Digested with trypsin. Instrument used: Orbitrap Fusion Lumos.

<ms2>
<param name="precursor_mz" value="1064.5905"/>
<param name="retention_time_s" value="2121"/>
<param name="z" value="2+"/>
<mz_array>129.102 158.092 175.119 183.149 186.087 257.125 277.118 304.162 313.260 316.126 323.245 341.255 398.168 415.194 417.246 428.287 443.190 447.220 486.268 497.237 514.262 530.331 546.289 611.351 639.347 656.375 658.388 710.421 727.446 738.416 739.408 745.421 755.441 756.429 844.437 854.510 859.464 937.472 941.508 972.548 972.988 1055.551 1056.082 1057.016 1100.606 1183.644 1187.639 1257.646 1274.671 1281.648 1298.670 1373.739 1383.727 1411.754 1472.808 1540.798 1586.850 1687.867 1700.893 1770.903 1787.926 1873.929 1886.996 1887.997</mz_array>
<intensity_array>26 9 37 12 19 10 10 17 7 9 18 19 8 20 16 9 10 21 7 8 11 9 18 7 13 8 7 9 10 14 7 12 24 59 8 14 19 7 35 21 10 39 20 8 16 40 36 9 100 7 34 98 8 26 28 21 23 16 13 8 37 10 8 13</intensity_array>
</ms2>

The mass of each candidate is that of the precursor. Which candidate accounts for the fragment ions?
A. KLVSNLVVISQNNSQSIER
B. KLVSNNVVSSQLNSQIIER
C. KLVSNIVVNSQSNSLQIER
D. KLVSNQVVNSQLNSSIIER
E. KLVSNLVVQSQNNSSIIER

(B)

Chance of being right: 0.99
Peak labels: y1-NH3 = 158.092, y1 = 175.119, y2 = 304.162, a3 = 313.260, internal-SNN = 316.126, b3-H2O = 323.245, b3 = 341.255, internal-VSNN = 415.194, y3 = 417.246, b4 = 428.287, y4 = 530.331, b6-NH3 = 639.347, b6 = 656.375, y5 = 658.388, a7 = 727.446, b7-NH3 = 738.416, y6 = 745.421, b7 = 755.441, b8 = 854.510, y7 = 859.464, y8 = 972.548, parent-NH3^2+ = 1056.082, y9 = 1100.606, y10 = 1187.639, y11-NH3 = 1257.646, y11 = 1274.671, y12 = 1373.739, y13 = 1472.808, y14 = 1586.850, y15 = 1700.893, y16-NH3 = 1770.903, y16 = 1787.926, y17 = 1886.996, y17 isotope = 1887.997